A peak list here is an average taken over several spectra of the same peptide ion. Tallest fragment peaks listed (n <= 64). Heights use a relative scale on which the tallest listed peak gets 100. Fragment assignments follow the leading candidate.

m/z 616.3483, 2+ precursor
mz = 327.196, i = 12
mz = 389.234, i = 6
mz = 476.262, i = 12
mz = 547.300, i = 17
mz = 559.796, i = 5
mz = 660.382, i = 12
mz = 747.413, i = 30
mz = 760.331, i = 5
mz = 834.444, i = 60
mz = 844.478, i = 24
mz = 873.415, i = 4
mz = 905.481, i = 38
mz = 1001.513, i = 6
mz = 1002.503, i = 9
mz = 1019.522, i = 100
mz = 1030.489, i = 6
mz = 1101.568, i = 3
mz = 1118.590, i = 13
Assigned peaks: 389.234 y3+, 476.262 y4+, 547.300 y5+, 660.382 y6+, 747.413 y7+, 834.444 y8+, 905.481 y9+, 1019.522 y10+, 1118.590 y11+, 559.796 y11++, 327.196 b3+, 1001.513 y10-H2O+, 1002.503 y10-NH3+, 1101.568 y11-NH3+
Best candidate: IVNASSLASELK
Assignment confidence: 99%
PTMs: none
Explained intensity: 89%
Bond coverage: 9 of 11

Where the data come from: Sample source (organism): Zea mays. The fragments were produced by CID.